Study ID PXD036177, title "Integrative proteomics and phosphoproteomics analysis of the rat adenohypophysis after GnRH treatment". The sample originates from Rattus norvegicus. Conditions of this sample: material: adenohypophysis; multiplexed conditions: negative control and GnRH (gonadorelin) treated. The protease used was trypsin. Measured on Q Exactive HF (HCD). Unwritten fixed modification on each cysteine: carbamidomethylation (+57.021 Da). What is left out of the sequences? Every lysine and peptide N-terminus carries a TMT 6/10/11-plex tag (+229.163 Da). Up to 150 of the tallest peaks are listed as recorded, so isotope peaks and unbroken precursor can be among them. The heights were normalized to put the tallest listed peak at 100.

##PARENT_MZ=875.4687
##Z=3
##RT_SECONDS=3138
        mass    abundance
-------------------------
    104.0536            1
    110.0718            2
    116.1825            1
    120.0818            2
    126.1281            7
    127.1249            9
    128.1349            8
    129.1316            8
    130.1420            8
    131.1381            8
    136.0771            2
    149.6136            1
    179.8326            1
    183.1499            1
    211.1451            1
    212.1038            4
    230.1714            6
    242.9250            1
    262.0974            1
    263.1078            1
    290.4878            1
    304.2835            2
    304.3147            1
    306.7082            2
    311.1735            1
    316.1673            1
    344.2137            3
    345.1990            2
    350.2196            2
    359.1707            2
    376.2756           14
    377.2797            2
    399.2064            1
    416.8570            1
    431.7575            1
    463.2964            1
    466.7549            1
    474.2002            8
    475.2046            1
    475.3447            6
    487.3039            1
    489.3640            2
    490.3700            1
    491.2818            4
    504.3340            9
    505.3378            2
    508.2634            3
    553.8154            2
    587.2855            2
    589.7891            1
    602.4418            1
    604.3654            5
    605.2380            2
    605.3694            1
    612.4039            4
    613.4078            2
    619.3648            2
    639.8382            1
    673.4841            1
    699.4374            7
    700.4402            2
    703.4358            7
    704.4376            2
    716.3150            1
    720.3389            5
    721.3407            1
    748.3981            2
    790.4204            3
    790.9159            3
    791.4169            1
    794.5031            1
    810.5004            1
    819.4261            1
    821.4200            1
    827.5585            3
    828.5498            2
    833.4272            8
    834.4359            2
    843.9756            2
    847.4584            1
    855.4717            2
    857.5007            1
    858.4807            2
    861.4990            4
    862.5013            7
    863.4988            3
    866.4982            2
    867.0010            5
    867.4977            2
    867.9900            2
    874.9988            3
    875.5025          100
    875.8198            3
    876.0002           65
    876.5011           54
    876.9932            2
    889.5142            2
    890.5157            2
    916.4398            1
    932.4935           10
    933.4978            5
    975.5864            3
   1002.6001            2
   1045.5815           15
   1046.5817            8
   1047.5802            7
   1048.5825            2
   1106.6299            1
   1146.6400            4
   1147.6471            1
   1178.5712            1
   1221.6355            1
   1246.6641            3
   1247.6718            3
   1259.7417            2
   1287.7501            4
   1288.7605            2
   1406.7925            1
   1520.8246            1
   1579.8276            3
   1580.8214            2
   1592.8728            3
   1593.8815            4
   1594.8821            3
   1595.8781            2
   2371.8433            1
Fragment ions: y1 +K (376.2756), y2 +V (475.3447), y3 +H (612.4039), y3 2+ (306.7082), y4 +S (699.4374), y4 2+ (350.2196), y5 +Y (862.5013), y5 2+ (431.7575), y6 +L (975.5864), y7 +M (1106.6299), y7 2+ (553.8154), y8 +D (1221.6355), y11 +PNF (1579.8276), y11 2+ (790.4204), b1 +D (345.1990), b2 +Y (508.2634), b4 +PD (720.3389), b5 +L (833.4272), b6 +V (932.4935), b7 +L (1045.5815), int LP-CO (183.1499), int LP (211.1451), int PN (212.1038), int PNF (359.1707), int PNFD (474.2002), int PNFDM (605.2380), imm M (104.0536), imm H (110.0718), imm F (120.0818), imm Y (136.0771), cleaved tag (230.1714), tag reporter (126.1281), tag reporter (127.1249), tag reporter (128.1349), tag reporter (129.1316), tag reporter (130.1420), tag reporter (131.1381), y1 iso1 (377.2797), int PNFD iso1 (475.2046), y3 iso1 (613.4078), y4 iso1 (700.4402), b4 iso1 (721.3407), y11 2+ iso1 (790.9159), y11 2+ iso2 (791.4169), b5 iso1 (834.4359), y5 iso1 (863.4988), b6 iso1 (933.4978), b7 iso1 (1046.5817), b7 iso2 (1047.5802), b7 iso3 (1048.5825), y11 iso1 (1580.8214)
Top candidate: DYPDLVLPNFDMLYSHVK - confident
Modifications: only the fixed ones; Mass error: +3.1 ppm; Bonds covered: 14 of 17; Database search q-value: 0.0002; Neutral mass: 2623.384 Da
Further peaks fit a co-eluting peptide: NFIVWLEDQK (2+), giving b2 (491.2818), y2 (504.3340), b3 (604.3654), y3 (619.3648), b4 (703.4358), b5 (889.5142), b6 (1002.6001), y7 (1146.6400), b8 (1246.6641), y9 (1406.7925)